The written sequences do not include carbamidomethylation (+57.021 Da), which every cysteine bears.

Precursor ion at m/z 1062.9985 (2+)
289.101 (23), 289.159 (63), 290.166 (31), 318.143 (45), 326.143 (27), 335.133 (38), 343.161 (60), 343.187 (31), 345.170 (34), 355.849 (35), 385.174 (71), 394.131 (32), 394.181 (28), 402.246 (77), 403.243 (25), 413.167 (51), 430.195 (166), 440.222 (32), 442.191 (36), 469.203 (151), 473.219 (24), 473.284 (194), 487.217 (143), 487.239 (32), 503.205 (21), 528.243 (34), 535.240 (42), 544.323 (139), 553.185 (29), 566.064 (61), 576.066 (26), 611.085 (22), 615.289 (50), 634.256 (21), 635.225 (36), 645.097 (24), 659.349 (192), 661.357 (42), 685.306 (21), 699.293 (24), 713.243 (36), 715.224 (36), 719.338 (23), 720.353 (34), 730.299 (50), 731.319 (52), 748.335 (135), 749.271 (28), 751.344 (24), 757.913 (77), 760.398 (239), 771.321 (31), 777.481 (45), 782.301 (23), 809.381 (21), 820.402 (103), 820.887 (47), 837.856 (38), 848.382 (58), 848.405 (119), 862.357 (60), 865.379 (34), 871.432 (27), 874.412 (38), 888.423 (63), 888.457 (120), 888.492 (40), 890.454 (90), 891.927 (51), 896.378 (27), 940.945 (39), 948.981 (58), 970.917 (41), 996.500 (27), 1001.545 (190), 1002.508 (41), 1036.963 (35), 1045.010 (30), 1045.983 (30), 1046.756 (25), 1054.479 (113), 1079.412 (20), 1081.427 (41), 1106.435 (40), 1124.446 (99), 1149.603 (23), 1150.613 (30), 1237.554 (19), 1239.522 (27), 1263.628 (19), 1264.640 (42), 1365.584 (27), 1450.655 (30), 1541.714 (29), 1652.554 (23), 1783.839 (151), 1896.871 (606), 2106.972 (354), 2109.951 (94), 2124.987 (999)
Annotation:
- y2, 289.159
- internal GPY, 318.143
- b3, 343.161
- y3, 402.246
- b4-NH3, 413.167
- b4, 430.195
- b5-H2O, 469.203
- y4, 473.284
- b5, 487.217
- y5, 544.323
- y6, 659.349
- b7-NH3, 730.299
- y7, 760.398
- y15++, 848.405
- b8, 862.357
- y8-NH3, 871.432
- y8, 888.457
- y16++, 891.927
- y9, 1001.545
- parent-NH3++, 1054.479
- b10-H2O, 1106.435
- b10, 1124.446
- b11, 1237.554
- y11, 1263.628
- b12, 1365.584
- y13, 1541.714
- y17, 1896.871
- parent, 2124.987
Ranking:
* DINSGPYDDFIQTDAAINR | 0.99
Modifications: none; Calculated mass: 2123.9760 Da; Precursor mass error: +3.0 ppm; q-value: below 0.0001; Protein's organism: Brucella abortus; Observed mass: 2123.982 Da

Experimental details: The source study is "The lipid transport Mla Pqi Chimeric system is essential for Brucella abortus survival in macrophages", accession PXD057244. Species of origin: Brucella abortus. Recorded for this sample: material: cell lysate; extract: Strep-tag affinity pull-down of MpcA (MagStrep XT beads). Peptides were generated by digestion with trypsin. What were the spectra measured on? timsTOF Pro.